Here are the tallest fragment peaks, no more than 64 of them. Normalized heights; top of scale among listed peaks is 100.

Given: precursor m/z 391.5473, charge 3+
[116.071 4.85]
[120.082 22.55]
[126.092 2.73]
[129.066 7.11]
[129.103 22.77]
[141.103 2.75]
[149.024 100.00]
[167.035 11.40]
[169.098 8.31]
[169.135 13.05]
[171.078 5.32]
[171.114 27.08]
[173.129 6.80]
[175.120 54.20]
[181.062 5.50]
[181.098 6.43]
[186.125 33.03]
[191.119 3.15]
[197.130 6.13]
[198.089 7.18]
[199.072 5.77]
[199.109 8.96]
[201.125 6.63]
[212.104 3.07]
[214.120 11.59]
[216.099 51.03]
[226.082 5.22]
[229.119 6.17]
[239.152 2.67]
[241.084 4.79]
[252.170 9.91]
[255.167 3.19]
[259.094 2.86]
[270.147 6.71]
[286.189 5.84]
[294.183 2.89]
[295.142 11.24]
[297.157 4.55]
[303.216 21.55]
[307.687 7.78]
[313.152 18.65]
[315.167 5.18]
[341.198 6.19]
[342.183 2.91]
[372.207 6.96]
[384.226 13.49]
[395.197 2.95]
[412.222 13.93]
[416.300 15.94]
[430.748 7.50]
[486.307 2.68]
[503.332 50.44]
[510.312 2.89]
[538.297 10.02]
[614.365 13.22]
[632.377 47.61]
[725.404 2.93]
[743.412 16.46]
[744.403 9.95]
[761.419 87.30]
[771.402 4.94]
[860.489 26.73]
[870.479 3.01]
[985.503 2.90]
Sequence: PTNVEESLKR [secure, 99%]
Mods: none
Elemental formula: C49H85N15O18
Monoisotopic mass: 1171.6197 Da
Precursor mass error: +0.3 ppm
Intensity explained: 69%
Bonds covered: 9 of 9
Protein's organism: Homo sapiens
Fragment assignments: 171.114 -> a2, 173.129 -> int(SL-CO), 175.120 -> y1, 181.098 -> b2-H2O, 186.125 -> int(NV-CO), 198.089 -> int(TN-H2O), 199.109 -> b2, 201.125 -> int(SL), 214.120 -> int(NV), 216.099 -> int(TN), 229.119 -> int(VE), 241.084 -> int(EE-H2O), 252.170 -> y4 2+, 259.094 -> int(EE), 286.189 -> y2-NH3, 295.142 -> b3-H2O, 297.157 -> int(TNV-H2O), 303.216 -> y2, 307.687 -> y5-H2O 2+, 313.152 -> b3, 315.167 -> int(TNV), 372.207 -> y6-H2O 2+, 384.226 -> a4, 395.197 -> b4-NH3, 412.222 -> b4, 416.300 -> y3, 430.748 -> y7 2+, 486.307 -> y4-NH3, 503.332 -> y4, 538.297 -> y9 2+, 614.365 -> y5-H2O, 632.377 -> y5, 743.412 -> y6-H2O, 761.419 -> y6, 860.489 -> y7

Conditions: The specimen is from Homo sapiens. MS/MS fragmentation: HCD.